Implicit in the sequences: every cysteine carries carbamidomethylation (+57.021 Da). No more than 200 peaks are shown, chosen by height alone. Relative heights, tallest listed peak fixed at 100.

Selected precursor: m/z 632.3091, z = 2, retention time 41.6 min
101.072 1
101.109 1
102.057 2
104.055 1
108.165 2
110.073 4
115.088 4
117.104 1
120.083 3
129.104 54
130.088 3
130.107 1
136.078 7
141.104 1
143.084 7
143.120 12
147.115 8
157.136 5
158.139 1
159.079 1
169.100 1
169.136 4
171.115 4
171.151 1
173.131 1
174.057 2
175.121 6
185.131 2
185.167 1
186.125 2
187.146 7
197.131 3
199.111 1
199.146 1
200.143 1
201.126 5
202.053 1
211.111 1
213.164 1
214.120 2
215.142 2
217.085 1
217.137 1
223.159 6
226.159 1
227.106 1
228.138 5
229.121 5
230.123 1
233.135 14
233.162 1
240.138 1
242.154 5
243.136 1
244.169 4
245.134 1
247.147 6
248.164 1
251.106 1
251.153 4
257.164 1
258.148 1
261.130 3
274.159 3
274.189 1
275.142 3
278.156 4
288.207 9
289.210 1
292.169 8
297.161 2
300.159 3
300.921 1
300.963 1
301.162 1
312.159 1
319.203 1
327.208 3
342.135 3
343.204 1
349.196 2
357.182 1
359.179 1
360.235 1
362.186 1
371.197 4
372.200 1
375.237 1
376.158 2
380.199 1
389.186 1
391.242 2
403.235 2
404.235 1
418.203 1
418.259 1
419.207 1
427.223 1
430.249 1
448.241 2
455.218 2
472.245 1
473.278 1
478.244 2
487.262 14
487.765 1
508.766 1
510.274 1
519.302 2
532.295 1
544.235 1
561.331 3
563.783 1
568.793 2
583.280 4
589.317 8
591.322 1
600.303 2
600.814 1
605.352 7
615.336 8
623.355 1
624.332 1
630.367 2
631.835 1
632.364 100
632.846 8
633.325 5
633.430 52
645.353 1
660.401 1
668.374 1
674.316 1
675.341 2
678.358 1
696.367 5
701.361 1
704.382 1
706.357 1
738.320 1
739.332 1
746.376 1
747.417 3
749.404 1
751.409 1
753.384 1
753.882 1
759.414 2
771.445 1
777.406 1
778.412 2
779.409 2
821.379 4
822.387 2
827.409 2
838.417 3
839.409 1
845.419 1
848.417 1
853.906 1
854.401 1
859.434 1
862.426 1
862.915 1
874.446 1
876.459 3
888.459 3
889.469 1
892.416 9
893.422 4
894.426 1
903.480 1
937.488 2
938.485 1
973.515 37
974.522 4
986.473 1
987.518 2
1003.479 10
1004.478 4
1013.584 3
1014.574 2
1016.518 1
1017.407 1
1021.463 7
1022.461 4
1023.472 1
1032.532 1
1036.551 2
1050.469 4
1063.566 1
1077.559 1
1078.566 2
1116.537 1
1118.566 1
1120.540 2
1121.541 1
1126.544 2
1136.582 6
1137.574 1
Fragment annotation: 175.121 -> y1 +R; 288.207 -> y2 +I; 403.235 -> y3 +D; 630.367 -> y5 +NL; 759.414 -> y6 +E; 888.459 -> y7 +E; 1003.479 -> y8 +D; 261.130 -> b2 +M[Oxidation]I; 376.158 -> b3 +D; 197.131 -> b2-64; 312.159 -> b3-64; 233.135 -> a2; 600.303 -> prec-64^2; 102.057 -> immonium E; 104.055 -> immonium M; 289.210 -> y2 iso1; 889.469 -> y7 iso1; 1004.478 -> y8 iso1
Peptide: M[Oxidation]IDEENLDIR (confidence 90%)
Modified residues: oxidation on M1
Theoretical neutral mass: 1262.5813 Da
Intensity explained: 9%
Bonds covered: 7 of 9
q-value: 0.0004
From protein: UPF0210 protein RAK27_07590 (RAK27_07590, A0AAW9K5K6)
Position in protein: 12-21
Species: Carnobacterium maltaromaticum
Neutral mass: 1262.604 Da
Stretches of unproven order: M1-I2, N6-L7
Probably co-isolated: KYPEDIQLMK [z=2] - 147.115 -> y1; 278.156 -> y2; 292.169 -> b2; 391.242 -> y3; 519.302 -> y4; 747.417 -> y6; 874.446 -> b7; 876.459 -> y7; 973.515 -> y8; 1118.566 -> b9; 1136.582 -> y9

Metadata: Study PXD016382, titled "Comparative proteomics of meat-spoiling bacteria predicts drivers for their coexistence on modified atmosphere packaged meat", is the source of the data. Sample conditions: material: bacterial cells; medium: meat simulation medium; time: exponential growth phase. Digestion: trypsin. MS instrument: Q Exactive HF-X | fragmentation: HCD.